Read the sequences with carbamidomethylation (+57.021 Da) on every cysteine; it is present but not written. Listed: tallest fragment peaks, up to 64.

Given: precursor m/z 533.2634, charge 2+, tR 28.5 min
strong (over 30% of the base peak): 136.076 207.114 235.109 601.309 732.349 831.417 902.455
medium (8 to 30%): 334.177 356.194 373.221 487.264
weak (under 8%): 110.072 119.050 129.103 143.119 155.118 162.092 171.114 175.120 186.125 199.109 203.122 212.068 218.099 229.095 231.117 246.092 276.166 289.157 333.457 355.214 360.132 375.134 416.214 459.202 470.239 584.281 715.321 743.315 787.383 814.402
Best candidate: YAVMNNPTR (near certain)
PTMs: none
Mass error: +4.6 ppm
Protein's organism: Homo sapiens
Precursor neutral mass: 1064.512 Da
Identified fragments:
136.08 → immonium Y
143.12 → internal-AV-CO
171.11 → internal-AV
175.12 → y1+
199.11 → internal-PT
203.12 → internal-VM-CO
207.11 → a2+
229.10 → internal-NN
231.12 → internal-VM
235.11 → b2+
246.09 → internal-MN
276.17 → y2+
334.18 → b3+
355.21 → y3-H2O+
356.19 → y3-NH3+
373.22 → y3+
416.21 → y7++
459.20 → internal-VMNN
470.24 → y4-NH3+
487.26 → y4+
584.28 → y5-NH3+
601.31 → y5+
715.32 → y6-NH3+
732.35 → y6+
831.42 → y7+
902.46 → y8+

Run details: organism=Homo sapiens. Fragmented by HCD.